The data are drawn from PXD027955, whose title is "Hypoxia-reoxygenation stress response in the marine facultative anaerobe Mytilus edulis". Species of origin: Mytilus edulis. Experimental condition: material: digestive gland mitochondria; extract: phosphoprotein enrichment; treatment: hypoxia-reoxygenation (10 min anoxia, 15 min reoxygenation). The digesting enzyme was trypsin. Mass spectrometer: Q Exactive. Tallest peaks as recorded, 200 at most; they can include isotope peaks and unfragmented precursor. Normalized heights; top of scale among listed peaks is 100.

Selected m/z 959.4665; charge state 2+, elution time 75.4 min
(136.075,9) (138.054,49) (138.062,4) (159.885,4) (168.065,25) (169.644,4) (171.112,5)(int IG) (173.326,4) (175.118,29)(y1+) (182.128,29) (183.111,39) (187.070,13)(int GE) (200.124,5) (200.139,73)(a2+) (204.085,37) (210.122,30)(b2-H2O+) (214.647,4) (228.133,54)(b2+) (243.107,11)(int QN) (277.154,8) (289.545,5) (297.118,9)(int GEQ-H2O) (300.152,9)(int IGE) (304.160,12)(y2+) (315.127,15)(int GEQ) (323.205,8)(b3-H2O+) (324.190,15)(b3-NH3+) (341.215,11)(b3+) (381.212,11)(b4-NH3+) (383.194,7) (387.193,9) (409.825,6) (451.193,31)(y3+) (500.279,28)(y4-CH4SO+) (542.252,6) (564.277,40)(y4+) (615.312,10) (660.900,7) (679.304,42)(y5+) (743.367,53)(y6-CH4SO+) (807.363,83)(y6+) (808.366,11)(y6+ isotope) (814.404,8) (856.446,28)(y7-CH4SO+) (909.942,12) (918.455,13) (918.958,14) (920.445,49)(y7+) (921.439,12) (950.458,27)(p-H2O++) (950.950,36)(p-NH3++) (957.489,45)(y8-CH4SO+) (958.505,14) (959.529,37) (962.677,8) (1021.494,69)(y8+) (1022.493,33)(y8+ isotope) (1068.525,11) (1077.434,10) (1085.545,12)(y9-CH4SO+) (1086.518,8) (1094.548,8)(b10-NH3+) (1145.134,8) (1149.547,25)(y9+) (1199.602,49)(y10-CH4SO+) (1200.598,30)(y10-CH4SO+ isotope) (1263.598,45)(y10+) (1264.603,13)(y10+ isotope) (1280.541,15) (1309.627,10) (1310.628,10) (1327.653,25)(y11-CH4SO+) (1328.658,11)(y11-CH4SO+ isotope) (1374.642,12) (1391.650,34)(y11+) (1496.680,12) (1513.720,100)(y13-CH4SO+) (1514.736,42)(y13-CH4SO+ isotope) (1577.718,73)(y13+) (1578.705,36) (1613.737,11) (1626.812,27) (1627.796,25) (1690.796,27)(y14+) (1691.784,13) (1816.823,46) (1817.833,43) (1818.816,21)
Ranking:
1. QVIGEQNQTIQDLM[Oxidation]ER (0.99)
Elemental formula: C78H132N24O30S
Calculated monoisotopic mass: 1916.9262 Da
Precursor mass error: -4.0 ppm
Explained intensity: 66%
Cleavages seen: 13 of 15
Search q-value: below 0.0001
Protein's organism: Mytilus edulis
Measured neutral mass: 1916.918 Da